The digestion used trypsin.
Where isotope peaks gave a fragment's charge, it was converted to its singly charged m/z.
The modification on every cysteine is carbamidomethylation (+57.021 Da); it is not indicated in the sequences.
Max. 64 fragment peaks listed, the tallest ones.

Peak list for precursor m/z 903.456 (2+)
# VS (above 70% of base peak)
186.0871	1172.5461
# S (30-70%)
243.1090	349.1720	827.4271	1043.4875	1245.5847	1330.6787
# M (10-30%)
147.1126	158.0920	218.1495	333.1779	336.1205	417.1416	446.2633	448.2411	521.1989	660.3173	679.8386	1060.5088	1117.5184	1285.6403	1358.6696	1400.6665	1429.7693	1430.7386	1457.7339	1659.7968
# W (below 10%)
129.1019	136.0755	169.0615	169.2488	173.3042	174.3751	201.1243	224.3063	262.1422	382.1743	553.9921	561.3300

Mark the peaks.
147.1126 is y1 +K; 262.1422 is y2 +D; 349.1720 is y3 +S; 448.2411 is y4 +V; 561.3300 is y5 +L; 660.3173 is b5; 1060.5088 is b9; 1117.5184 is b10 +G; 1245.5847 is b11 +Q; 1358.6696 is b12 +L; 679.8386 is b12^2+; 1457.7339 is b13 +V; 1659.7968 is b15 +SD; 129.1019 is y1-H2O; 1043.4875 is b9-NH3; 1330.6787 is a12

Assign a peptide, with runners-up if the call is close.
{"STRWELTGEGQLVSDK": 0.99}

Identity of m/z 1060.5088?
m/z 1060.5088 is b9: the first 9 residues (STRWELTGE), charge 1+.